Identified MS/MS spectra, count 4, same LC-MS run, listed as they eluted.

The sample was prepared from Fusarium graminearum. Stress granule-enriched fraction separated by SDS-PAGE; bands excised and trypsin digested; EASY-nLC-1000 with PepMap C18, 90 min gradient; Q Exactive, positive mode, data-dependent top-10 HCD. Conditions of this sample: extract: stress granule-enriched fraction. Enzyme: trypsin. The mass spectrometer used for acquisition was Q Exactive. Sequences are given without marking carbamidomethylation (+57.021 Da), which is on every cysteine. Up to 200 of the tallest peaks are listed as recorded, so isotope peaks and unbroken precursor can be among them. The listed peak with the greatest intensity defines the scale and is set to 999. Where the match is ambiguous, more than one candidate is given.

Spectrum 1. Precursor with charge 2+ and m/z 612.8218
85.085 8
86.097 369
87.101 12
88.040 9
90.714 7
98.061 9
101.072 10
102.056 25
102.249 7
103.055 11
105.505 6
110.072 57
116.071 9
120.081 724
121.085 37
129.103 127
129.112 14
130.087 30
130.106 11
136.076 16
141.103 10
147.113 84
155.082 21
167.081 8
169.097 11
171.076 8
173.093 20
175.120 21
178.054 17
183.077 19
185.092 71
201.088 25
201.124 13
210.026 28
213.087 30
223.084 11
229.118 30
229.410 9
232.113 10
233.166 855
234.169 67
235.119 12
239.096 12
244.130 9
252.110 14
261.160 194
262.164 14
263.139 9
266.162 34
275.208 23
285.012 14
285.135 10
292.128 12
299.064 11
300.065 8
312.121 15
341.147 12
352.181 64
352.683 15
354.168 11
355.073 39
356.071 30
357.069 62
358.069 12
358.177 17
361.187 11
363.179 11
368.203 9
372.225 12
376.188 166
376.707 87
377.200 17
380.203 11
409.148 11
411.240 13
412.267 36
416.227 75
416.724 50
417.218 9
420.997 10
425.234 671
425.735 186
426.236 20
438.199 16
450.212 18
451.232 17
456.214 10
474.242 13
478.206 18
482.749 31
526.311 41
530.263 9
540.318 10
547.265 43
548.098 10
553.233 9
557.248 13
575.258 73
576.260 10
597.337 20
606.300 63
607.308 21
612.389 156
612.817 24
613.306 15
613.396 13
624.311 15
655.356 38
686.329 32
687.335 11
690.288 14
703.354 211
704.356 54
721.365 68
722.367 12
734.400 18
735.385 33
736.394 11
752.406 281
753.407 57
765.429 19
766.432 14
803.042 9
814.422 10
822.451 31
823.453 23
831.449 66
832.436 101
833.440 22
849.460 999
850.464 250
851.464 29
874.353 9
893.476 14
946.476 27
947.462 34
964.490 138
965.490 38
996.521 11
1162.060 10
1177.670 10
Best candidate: FIDPPENHKK
How sure: 0.99
Could also be: none in contention
PTMs: none; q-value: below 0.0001; From protein: Methylenetetrahydrofolate dehydrogenase [NAD(+)] (FUG_LOCUS431792, A0A4E9EFZ1); Protein positions: 203-212
Explained peaks: 86.097 imm. L/I, 87.101 imm. L/I iso1, 88.040 imm. D, 102.056 imm. E, 110.072 imm. H, 120.081 imm. F, 121.085 imm. F iso1, 129.103 y1-H2O+, 130.087 y1-NH3+, 130.106 y1-H2O+ iso1, 147.113 y1+, 185.092 int DP-CO, 201.124 int ID-CO, 213.087 int DP, 229.118 int ID, 233.166 a2+, 234.169 a2+ iso1, 252.110 int NH, 261.160 b2+, 262.164 b2+ iso1, 266.162 int HK, 275.208 y2+, 341.147 int PEN, 358.177 b3-H2O+, 376.188 b3+, 376.707 y6++, 380.203 int NHK, 412.267 y3+, 416.227 y7-H2O++, 425.234 y7++, 425.735 y7++ iso1, 426.236 y7++ iso2, 438.199 int PPEN, 478.206 int PENH, 482.749 y8++, 526.311 y4+, 575.258 int PPENH, 576.260 int PPENH iso1, 606.300 int PENHK, 607.308 int PENHK iso1, 655.356 y5+, 703.354 int PPENHK, 704.356 int PPENHK iso1, 734.400 y6-H2O+, 735.385 y6-NH3+, 736.394 y6-NH3+ iso1, 752.406 y6+, 753.407 y6+ iso1, 831.449 y7-H2O+, 832.436 y7-NH3+, 833.440 y7-NH3+ iso1, 849.460 y7+, 850.464 y7+ iso1, 851.464 y7+ iso2, 946.476 y8-H2O+, 947.462 y8-NH3+, 964.490 y8+, 965.490 y8+ iso1
Probably co-isolated: EAEAGPAGPAGPAK [z=2] - 201.088 b2+, 372.225 y4+, 540.318 y6+, 597.337 y7+, 765.429 y9+, 822.451 y10+

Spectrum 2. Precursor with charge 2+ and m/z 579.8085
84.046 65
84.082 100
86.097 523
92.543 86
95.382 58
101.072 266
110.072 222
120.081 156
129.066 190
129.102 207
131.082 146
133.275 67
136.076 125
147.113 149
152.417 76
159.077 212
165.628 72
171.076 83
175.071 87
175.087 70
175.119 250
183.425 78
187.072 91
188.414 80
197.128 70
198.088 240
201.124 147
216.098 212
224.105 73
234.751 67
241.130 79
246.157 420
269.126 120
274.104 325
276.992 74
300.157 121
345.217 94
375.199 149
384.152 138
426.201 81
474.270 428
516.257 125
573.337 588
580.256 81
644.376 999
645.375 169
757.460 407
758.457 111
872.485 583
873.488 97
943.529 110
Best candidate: GASADLAVVEAR
How sure: 0.99
Could also be: none in contention
PTMs: none; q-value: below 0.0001; From protein: Eukaryotic translation initiation factor 3 subunit B (PRT1, A0A2H3H3N2); Protein positions: 666-677
Explained peaks: 84.046 imm. E-H2O, 86.097 imm. L/I, 101.072 a2+, 129.066 b2+, 131.082 int AS-CO, 159.077 int AS, 175.119 y1+, 187.072 int AD, 198.088 b3-H2O+, 216.098 b3+, 246.157 y2+, 269.126 b4-H2O+, 274.104 int SAD, 300.157 int ADL, 375.199 y3+, 384.152 b5-H2O+, 474.270 y4+, 573.337 y5+, 644.376 y6+, 645.375 y6+ iso1, 757.460 y7+, 758.457 y7+ iso1, 872.485 y8+, 873.488 y8+ iso1, 943.529 y9+

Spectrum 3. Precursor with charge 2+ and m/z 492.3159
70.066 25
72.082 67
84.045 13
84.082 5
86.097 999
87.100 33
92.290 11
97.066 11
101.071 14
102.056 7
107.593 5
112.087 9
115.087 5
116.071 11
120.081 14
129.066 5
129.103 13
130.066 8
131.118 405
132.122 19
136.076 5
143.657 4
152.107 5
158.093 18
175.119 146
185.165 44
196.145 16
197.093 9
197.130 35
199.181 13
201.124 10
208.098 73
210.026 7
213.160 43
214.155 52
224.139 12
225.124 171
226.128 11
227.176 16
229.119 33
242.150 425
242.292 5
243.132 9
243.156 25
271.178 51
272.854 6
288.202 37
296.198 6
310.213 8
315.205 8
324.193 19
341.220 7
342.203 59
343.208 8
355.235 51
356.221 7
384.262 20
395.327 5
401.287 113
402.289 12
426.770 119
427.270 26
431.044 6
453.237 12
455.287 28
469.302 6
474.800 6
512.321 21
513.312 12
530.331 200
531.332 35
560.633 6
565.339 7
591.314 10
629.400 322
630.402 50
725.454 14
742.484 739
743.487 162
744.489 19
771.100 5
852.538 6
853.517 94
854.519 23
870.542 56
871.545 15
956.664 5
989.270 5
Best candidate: LQLVELIR
How sure: 0.99
Could also be: none in contention
PTMs: none; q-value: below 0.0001; From protein: CTLH domain-containing protein (FUG_LOCUS477674, A0A2H3HS39); Protein positions: 109-116
Explained peaks: 72.082 imm. V, 84.045 imm. E-H2O, 86.097 imm. L/I, 87.100 imm. L/I iso1, 101.071 imm. Q, 102.056 imm. E, 112.087 imm. R-NH3, 158.093 y1-NH3+, 175.119 y1+, 185.165 int LV-CO, 199.181 int LI-CO, 201.124 int VE-CO, 213.160 int LV, 214.155 a2+, 224.139 b2-H2O+, 225.124 b2-NH3+, 226.128 b2-NH3+ iso1, 227.176 int LI, 229.119 int VE, 242.150 b2+, 243.132 int EL, 243.156 b2+ iso1, 271.178 y2-NH3+, 288.202 y2+, 315.205 y5++, 324.193 int LVE-H2O, 341.220 int QLV, 342.203 int LVE, 343.208 int LVE iso1, 355.235 b3+, 356.221 int ELI, 384.262 y3-NH3+, 401.287 y3+, 402.289 y3+ iso1, 426.770 y7-H2O++, 427.270 y7-H2O++ iso1, 455.287 int LVEL, 512.321 y4-H2O+, 530.331 y4+, 531.332 y4+ iso1, 565.339 b5-H2O+, 629.400 y5+, 630.402 y5+ iso1, 725.454 y6-NH3+, 742.484 y6+, 743.487 y6+ iso1, 744.489 y6+ iso2, 852.538 y7-H2O+, 853.517 y7-NH3+, 854.519 y7-NH3+ iso1, 870.542 y7+, 871.545 y7+ iso1

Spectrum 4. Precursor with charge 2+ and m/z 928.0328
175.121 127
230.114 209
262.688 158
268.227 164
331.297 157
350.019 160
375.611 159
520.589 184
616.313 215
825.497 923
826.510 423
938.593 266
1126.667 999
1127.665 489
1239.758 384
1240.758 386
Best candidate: SAALCLLSTLPVPLLMR
How sure: 0.90
Could also be: none in contention
PTMs: only the fixed ones; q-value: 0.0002; From protein: Protein transport protein SEC24 (FUG_LOCUS356384, A0A4E9E0R2); Protein positions: 766-782
Explained peaks: 175.121 y1+, 230.114 b3+, 616.313 b6+, 825.497 y7+, 938.593 y8+, 1126.667 y10+, 1127.665 y10+ iso1, 1239.758 y11+, 1240.758 y11+ iso1